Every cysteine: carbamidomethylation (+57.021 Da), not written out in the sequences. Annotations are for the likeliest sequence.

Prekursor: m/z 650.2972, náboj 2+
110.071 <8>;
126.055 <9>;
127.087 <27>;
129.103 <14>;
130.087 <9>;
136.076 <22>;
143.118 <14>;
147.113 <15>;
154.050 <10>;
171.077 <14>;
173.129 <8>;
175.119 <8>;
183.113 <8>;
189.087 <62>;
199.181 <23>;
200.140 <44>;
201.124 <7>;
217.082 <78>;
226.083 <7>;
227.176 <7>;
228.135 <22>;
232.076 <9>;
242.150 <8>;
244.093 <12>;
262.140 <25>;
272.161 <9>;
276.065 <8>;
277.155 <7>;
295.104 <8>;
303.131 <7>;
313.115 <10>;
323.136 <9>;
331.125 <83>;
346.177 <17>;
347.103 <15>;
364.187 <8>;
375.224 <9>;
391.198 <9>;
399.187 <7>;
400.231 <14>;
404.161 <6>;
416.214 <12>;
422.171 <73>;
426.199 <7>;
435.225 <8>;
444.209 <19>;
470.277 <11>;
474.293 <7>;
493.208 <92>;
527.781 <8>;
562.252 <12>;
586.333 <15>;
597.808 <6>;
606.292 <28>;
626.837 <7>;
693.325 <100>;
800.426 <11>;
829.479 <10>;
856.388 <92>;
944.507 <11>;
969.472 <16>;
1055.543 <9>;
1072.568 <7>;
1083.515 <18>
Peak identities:
129.103 y1-H2O
130.087 y1-NH3
136.076 Imm-Y
147.113 y1
173.129 internal SI-CO
183.113 internal SI-H2O
189.087 a2
200.140 internal NL-CO
201.124 internal SI
217.082 b2
226.083 internal EN-H2O
228.135 internal NL
232.076 internal AC
244.093 internal EN
262.140 y2
272.161 internal SIA
276.065 internal CD
277.155 internal LY
303.131 a3
313.115 b3-H2O
331.125 b3
346.177 internal LYS-H2O
347.103 internal ACD
364.187 internal LYS
391.198 internal NLY
404.161 y3-H2O
416.214 a4
422.171 y3
426.199 b4-H2O
435.225 internal YSIA
444.209 b4
493.208 y4
606.292 y5
693.325 y6
856.388 y7
969.472 y8
1083.515 y9
Matches:
* SENLYSIACDK: 99%
Calculated monoisotopic mass: 1298.5813 Da
Error: -1.1 ppm
Intensity explained: 77%
Bonds covered: 9 of 10
Residues the ladder does not order: S1-E2

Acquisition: The sample is from Homo sapiens. Recorded for this sample: clinical group: histologically normal; time: fetal; material: placenta; extract: basic reversed-phase peptide fractionation; method: basic reversed-phase fractionation, LTQ Orbitrap Elite; fraction: 11. Method used for fragmentation: HCD.